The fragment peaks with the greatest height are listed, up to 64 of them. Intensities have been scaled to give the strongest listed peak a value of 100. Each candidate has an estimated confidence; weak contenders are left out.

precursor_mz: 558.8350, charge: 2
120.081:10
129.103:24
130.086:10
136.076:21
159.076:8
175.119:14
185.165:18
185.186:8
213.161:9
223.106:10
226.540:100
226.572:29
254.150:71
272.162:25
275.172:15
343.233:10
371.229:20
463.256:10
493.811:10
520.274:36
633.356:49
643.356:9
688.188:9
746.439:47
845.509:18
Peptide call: ASIVIIGSTAGK
ID confidence: 99%
Elemental formula: C49H89N13O16
Monoisotopic mass: 1115.6550 Da
Mass error: +0.4 ppm
Explained intensity: 63%
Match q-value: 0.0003
Observed mass: 1115.655 Da
Residues whose order the peaks leave open: A1-S2, S8-T9, A10-K12
Labelled peaks: 129.103 y(1)-H2O, 130.086 y(1)-NH3, 159.076 b(2), 185.165 internal-IV-CO, 213.161 internal-IV, 254.150 b(3)-H2O, 272.162 b(3), 275.172 y(3), 343.233 a(4), 371.229 b(4), 463.256 y(5), 520.274 y(6), 633.356 y(7), 746.439 y(8), 845.509 y(9)

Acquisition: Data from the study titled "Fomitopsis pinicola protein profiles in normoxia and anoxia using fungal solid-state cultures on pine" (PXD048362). Sample species: Fomitopsis pinicola. Digestion was done with trypsin. Acquisition instrument: Orbitrap Exploris 480.